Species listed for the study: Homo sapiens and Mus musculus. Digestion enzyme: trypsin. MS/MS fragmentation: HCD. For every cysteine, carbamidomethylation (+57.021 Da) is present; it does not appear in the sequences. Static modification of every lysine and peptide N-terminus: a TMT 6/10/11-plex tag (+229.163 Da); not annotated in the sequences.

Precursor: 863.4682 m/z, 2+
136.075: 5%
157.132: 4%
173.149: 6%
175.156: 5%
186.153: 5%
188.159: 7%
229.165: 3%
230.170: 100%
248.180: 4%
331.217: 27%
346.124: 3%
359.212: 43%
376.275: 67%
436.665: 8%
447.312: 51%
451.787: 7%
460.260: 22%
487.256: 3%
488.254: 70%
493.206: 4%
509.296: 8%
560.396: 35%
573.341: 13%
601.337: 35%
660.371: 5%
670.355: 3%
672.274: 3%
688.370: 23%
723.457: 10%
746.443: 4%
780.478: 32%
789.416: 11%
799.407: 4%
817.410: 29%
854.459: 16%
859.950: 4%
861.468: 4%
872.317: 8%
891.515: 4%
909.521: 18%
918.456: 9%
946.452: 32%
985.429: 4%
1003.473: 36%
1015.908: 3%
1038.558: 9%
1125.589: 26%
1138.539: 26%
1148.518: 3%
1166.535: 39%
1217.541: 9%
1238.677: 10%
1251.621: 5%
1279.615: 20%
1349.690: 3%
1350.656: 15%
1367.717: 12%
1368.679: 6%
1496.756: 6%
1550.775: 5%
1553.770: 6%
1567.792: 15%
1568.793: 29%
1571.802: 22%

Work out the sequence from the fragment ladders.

The neutral mass is 1724.922 Da for the 2+ precursor at m/z 863.4682.

y series, reading in from the C-terminus, initial value water plus a proton (19.018):
y1 376.275: +357.257 = K(+229.16)
y2 447.312: +71.037 = A
y3 560.396: +113.084 = L/I
y4 723.457: +163.061 = Y
y5 780.478: +57.021 = G
y6 909.521: +129.043 = E
y7 1038.558: +129.037 = E
y8 1125.589: +87.031 = S
y9 1238.677: +113.088 = L/I
y10 1367.717: +129.040 = E
Going from the last y ion to the whole peptide (MH+): 358.21 = E with the terminal +229.16

Start at 1.007 (a proton) and follow the b series from the N-terminus:
b1 359.212: +358.205 = E with the terminal +229.16
b2 488.254: +129.042 = E
b3 601.337: +113.083 = L/I
b4 688.370: +87.033 = S
b5 817.410: +129.040 = E
b6 946.452: +129.042 = E
b7 1003.473: +57.021 = G
b8 1166.535: +163.062 = Y
b9 1279.615: +113.080 = L/I
b10 1350.656: +71.041 = A
From the last b ion up to MH+ less water: 357.26 = K(+229.16)

So the match is EELSEEGYLAK, and its mass works out to 1724.924 Da. These steps cannot tell L from I.

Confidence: firm, 99%
Fragment ions:
230.170 → whole tag
488.254 → b2
376.275 → y1
447.312 → y2
359.212 → b1
1166.535 → b8
1003.473 → b7
601.337 → b3
560.396 → y3
780.478 → y5
946.452 → b6
817.410 → b5
331.217 → a1
1125.589 → y8
1138.539 → a8
688.370 → b4
460.260 → a2
1279.615 → b9
909.521 → y6
854.459 → precursor-H2O++
1350.656 → b10
573.341 → a3
1367.717 → y10
789.416 → a5
1238.677 → y9
723.457 → y4
918.456 → a6
1038.558 → y7
660.371 → a4
136.075 → imm. Y
1251.621 → a9
891.515 → y6-H2O
799.407 → b5-H2O
670.355 → b4-H2O
346.124 → int. SEE
1148.518 → b8-H2O